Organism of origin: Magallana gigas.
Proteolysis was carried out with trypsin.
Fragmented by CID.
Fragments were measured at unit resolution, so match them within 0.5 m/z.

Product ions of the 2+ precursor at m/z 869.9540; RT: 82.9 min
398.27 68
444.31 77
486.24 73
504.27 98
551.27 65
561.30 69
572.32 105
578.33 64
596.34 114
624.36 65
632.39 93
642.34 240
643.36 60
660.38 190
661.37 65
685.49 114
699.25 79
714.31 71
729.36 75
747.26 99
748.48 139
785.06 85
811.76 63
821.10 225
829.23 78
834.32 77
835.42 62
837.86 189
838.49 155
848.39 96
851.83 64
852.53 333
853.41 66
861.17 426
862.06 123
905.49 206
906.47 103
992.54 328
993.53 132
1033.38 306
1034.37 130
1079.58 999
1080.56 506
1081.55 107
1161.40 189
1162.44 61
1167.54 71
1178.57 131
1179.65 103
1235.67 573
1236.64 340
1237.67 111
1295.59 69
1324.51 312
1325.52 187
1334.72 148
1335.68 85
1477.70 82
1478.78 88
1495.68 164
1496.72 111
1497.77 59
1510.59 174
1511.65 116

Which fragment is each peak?
444.31 y4+; 486.24 b5-H2O+; 504.27 b5+; 561.30 b6+; 572.32 y5+; 632.39 a7+; 642.34 b7-H2O+; 660.38 b7+; 661.37 b7+ isotope; 685.49 y6+; 729.36 b8-H2O+; 747.26 b8+; 785.06 y15++; 834.32 b9+; 848.39 y7+; 861.17 precursor-H2O++; 905.49 y8+; 906.47 y8+ isotope; 992.54 y9+; 993.53 y9+ isotope; 1079.58 y10+; 1080.56 y10+ isotope; 1167.54 b12+; 1178.57 y11+; 1179.65 y11+ isotope; 1235.67 y12+; 1236.64 y12+ isotope; 1295.59 b13+; 1334.72 y13+; 1335.68 y13+ isotope; 1477.70 b15-H2O+; 1478.78 b15-NH3+; 1495.68 b15+; 1496.72 b15+ isotope

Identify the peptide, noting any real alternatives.
LGSM[Oxidation]VGVSSGYIQSLPK
Probability correct: 0.99
Other candidates: none close

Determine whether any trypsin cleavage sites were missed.
No site was missed.

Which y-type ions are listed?
y4, y5, y6, y7, y8, y9, y10, y11, y12, y13 and y15.

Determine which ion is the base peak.
What appears at m/z 1079.58 is y10+, namely the last 10 residues (SSGYIQSLPK), charge 1+.

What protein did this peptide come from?
Nucleosome assembly protein 1-like 4 (CGI_10003086, K1QKW8), residues 87 to 103 (other genes whose proteins hold it: 2).